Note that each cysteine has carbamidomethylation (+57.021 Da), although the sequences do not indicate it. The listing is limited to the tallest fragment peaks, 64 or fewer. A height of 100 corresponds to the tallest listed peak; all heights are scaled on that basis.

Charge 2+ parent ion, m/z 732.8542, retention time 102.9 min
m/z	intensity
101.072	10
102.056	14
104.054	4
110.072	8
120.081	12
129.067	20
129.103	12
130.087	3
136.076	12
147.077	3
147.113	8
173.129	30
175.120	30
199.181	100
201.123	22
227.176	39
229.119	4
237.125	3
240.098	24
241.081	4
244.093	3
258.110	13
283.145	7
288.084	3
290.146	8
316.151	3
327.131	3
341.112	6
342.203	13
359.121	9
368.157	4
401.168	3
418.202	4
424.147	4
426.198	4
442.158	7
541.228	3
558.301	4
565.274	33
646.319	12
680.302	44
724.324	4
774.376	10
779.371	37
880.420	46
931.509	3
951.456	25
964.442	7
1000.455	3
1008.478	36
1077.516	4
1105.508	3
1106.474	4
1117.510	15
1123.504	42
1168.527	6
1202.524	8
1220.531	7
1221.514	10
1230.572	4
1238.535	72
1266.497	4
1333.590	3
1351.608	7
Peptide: LLDN[Deamidated]GATVDFQDR (secure)
Mods: deamidation on N4; Bond coverage: 12 of 12; Source protein: Ankyrin repeat domain-containing protein 2 (ANKRD2, Q9GZV1); Location: 200-212; Observed mass: 1463.694 Da
Fragment annotation: 101.07 [imm Q], 120.08 [imm F], 129.07 [internal GA], 173.13 [internal TV-CO], 175.12 [y1], 199.18 [a2], 201.12 [internal TV], 227.18 [b2], 229.12 [internal LD], 244.09 [internal QD], 288.08 [internal DN[Deamidated]G], 290.15 [y2], 316.15 [internal TVD], 342.20 [b3], 359.12 [internal DN[Deamidated]GA], 401.17 [internal LDN[Deamidated]G], 418.20 [y3], 565.27 [y4], 680.30 [y5], 779.37 [y6], 880.42 [y7], 951.46 [y8], 1008.48 [y9], 1106.47 [y10-NH3], 1123.50 [y10], 1220.53 [y11-H2O], 1221.51 [y11-NH3], 1238.54 [y11], 1351.61 [y12]

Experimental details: The sample derives from Homo sapiens. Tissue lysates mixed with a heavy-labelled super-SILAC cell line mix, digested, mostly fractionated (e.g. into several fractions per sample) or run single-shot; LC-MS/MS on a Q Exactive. Recorded for this sample: material: cell line. Protease: trypsin. Acquired with HCD fragmentation.